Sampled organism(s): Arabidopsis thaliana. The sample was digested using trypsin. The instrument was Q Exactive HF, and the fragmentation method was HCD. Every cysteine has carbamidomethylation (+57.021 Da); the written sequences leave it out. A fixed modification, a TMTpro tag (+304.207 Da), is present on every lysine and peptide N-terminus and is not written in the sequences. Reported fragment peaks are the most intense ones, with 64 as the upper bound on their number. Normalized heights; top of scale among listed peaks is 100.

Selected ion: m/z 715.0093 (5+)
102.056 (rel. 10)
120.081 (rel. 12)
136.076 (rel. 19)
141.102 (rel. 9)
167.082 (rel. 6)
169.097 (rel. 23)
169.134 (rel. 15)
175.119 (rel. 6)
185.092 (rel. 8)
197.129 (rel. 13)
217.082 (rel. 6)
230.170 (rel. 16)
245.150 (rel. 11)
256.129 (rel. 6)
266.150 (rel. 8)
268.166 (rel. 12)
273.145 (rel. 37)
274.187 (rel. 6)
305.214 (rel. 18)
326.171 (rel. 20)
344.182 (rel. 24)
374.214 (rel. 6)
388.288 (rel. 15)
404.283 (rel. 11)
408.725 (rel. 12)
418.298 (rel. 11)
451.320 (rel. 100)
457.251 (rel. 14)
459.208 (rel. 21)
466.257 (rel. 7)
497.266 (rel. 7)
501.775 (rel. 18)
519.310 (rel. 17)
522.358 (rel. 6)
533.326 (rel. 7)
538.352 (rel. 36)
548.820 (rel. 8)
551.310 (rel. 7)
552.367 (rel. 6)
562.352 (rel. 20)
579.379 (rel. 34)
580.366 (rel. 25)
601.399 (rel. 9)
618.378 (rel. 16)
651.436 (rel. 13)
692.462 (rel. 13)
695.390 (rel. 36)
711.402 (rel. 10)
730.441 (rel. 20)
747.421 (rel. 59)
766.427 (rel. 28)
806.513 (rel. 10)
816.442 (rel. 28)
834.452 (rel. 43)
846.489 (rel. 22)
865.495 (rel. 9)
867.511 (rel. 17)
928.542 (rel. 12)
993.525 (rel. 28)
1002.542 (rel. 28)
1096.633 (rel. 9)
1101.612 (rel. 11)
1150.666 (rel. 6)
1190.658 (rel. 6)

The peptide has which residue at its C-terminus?
It is lysine (K).

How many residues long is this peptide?
26 residues in total.

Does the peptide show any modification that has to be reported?
None to report.

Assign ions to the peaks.
| m/z | ion |
|---|---|
| 451.32 | y1 |
| 580.37 | y2 |
| 695.39 | y3 |
| 766.43 | y4 |
| 865.50 | y5 |
| 1190.66 | y8 |
| 404.28 | b1 |
| 519.31 | b2 |
| 618.38 | b3 |
| 747.42 | b4 |
| 834.45 | b5 |
| 1002.54 | b7 |
| 1101.61 | b8 |
| 562.35 | y2-18 |
| 816.44 | b5-18 |
| 711.40 | prec-18^5 |
| 141.10 | internal PA-28 |
| 167.08 | internal SP-18 |
| 169.10 | internal PA |
| 169.13 | internal PV-28 |
| 185.09 | internal SP |
| 197.13 | internal PV |
| 217.08 | internal ES |
| 256.13 | internal SPA |
| 266.15 | internal PAP |
| 268.17 | internal PAV |
| 326.17 | internal PVE |
| 601.40 | internal PAK |
| 730.44 | internal PAKE |
| 928.54 | internal PAKEPT |
| 102.06 | immonium E |
| 305.21 | intact tag |

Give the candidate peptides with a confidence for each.
VDVESPAVLAPAKEPTPAPVEVADEK
Assignment confidence: 99%
Probable second peptide in the scan: LDVDVM[+15.9949]PSVSEISK [z=3] - b2 533.33, y2 538.35, y3 651.44, b5 846.49, y5 867.51, b6 993.53, y8 1150.67